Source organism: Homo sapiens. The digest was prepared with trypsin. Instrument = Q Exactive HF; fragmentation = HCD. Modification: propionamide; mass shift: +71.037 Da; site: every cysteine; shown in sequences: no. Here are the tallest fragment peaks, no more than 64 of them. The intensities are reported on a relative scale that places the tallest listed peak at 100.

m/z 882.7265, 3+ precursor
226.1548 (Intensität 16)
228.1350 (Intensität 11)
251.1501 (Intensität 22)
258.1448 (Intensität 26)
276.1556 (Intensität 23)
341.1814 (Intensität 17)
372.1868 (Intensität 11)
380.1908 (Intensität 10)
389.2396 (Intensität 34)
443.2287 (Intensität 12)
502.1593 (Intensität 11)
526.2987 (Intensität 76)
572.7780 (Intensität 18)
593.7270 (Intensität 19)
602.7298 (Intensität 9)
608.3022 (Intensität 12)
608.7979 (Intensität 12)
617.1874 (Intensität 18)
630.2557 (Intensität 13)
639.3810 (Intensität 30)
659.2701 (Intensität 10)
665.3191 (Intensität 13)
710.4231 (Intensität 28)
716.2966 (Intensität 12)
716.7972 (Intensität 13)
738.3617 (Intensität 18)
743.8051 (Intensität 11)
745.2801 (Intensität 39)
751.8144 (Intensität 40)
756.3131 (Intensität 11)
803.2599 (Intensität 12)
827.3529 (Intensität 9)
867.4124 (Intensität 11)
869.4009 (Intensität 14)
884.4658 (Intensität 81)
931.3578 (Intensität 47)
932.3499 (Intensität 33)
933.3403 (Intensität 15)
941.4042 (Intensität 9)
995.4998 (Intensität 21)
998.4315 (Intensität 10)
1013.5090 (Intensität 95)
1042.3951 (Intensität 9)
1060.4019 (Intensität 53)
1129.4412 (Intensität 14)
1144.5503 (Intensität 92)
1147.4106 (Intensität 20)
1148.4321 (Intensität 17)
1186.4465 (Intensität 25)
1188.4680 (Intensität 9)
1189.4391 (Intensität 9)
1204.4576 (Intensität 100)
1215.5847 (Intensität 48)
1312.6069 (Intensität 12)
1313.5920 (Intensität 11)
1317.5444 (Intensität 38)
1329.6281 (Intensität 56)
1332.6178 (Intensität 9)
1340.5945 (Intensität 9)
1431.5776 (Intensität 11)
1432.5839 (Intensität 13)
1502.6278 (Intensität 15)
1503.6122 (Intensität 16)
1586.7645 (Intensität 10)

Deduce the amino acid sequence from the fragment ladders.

Given a precursor m/z of 882.7265 and a charge of 3+, the neutral mass equals 2645.158 Da.

The y ladder begins at 19.018 (water plus a proton) and is read from the C-terminus:
y2 276.1556: +257.1378 = a gap that fits E + K, or R + T (order open)
y3 389.2396: +113.0840 = L/I
y4 526.2987: +137.0591 = H
y5 639.3810: +113.0823 = L/I
y6 710.4231: +71.0421 = A
y7 884.4658: +174.0427 = C(+71.04)
y8 1013.5090: +129.0432 = E
y9 1144.5503: +131.0413 = M
y10 1215.5847: +71.0344 = A
y11 1329.6281: +114.0434 = N
y(n) 1586.7645: +257.1364 = a gap that fits A + W, or E + K, or R + T (order open)
Between the last y ion and the whole peptide (MH+): 1059.40 = a gap, left open

Take a proton (1.007) as the start and read the b series from the N-terminus:
b2 226.1548: +225.1475 = a gap that fits K + P (order open)
b3 341.1814: +115.0266 = D
b5 630.2557: +289.0743 = a gap that fits C(+71.04) + D (order open)
b6 745.2801: +115.0244 = D
b7 931.3578: +186.0777 = W
b8 1060.4019: +129.0441 = E
b10 1204.4576: +144.0557 = a gap that fits G + S (order open)
b11 1317.5444: +113.0868 = L/I
b12 1431.5776: +114.0332 = N
b13 1502.6278: +71.0502 = A

These steps get as far as <gap 225.1475>D<gap 289.0743>DWE<gap 144.0557>LNAMECALHL<gap 257.1378>, leaving the gaps open. Read L as L or I.

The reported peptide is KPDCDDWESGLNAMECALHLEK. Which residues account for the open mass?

225.1475 = KP (calculated 225.148)
289.0743 = C(pam)D (calculated 289.073)
144.0557 = SG (calculated 144.053)
257.1378 = EK (calculated 257.138)
Total: 2645.156 Da calculated, 2645.158 Da from the precursor.

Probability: 99%
Marked peaks: 276.1556 y2, 389.2396 y3, 526.2987 y4, 639.3810 y5, 710.4231 y6, 884.4658 y7, 1013.5090 y8, 1144.5503 y9, 572.7780 y9^2, 1215.5847 y10, 608.3022 y10^2, 1329.6281 y11, 665.3191 y11^2, 1586.7645 y14, 226.1548 b2, 341.1814 b3, 630.2557 b5, 745.2801 b6, 931.3578 b7, 1060.4019 b8, 1204.4576 b10, 602.7298 b10^2, 1317.5444 b11, 659.2701 b11^2, 1431.5776 b12, 716.2966 b12^2, 1502.6278 b13, 751.8144 b13^2, 258.1448 y2-18, 995.4998 y8-18, 1312.6069 y11-17, 1042.3951 b8-18, 1186.4465 b10-18, 593.7270 b10-18^2, 228.1350 internal-LN, 251.1501 internal-LH, 372.1868 internal-SGLN, 380.1908 internal-HLE, 502.1593 internal-PDCD, 617.1874 internal-PDCDD, 716.7972 b12^2 M+1, 1432.5839 b12 M+1